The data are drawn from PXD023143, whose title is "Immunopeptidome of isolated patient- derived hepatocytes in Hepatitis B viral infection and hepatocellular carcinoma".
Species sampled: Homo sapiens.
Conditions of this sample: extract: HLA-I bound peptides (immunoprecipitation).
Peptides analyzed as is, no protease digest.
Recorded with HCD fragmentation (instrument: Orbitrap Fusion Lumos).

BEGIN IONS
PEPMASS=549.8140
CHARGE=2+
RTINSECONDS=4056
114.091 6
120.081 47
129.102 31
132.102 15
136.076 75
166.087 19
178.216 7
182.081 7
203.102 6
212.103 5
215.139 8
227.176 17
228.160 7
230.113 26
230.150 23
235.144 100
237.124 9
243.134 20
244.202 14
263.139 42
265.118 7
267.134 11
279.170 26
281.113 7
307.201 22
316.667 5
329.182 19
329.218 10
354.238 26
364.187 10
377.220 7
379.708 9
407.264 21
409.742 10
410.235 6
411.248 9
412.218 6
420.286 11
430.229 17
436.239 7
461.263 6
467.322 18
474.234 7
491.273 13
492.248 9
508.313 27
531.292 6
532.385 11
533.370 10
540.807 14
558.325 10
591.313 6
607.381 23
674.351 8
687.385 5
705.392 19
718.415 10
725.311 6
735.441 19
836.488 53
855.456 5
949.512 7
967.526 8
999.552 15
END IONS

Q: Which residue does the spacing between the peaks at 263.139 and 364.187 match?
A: The gap equals 101.048 and corresponds to threonine (T), which has a residue mass of 101.048.

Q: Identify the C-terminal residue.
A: L/I, leucine or isoleucine.

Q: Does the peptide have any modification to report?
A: No modifications to list.

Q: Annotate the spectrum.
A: y1 +L 132.102, y2 +F 279.170, y3 +K 407.264, y4 +T 508.313, y5 +V 607.381, y6 +Q 735.441, y7 +T 836.488, y8 +Y 999.552, b2 +VY 263.139, b3 +T 364.187, b4 +Q 492.248, b5 +V 591.313, b8 +TKF 967.526, y1-H2O 114.091, y6-NH3 718.415, y7-H2O^2 409.742, y7-NH3^2 410.235, y8-H2O^2 491.273, b4-H2O 474.234, b6-H2O 674.351, b8-H2O 949.512, a2 235.144, prec-H2O^2 540.807, int TQ-H2O 212.103, int TQ 230.113, int TK 230.150, int YT-CO 237.124, int YT 265.118, int TQV 329.182, int VTK 329.218, int TKF 377.220, int TQVT 430.229, immonium F 120.081, immonium Y 136.076

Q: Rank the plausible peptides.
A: VYTQVTKFL, 0.99

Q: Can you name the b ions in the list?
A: b2, b3, b4, b5 and b8.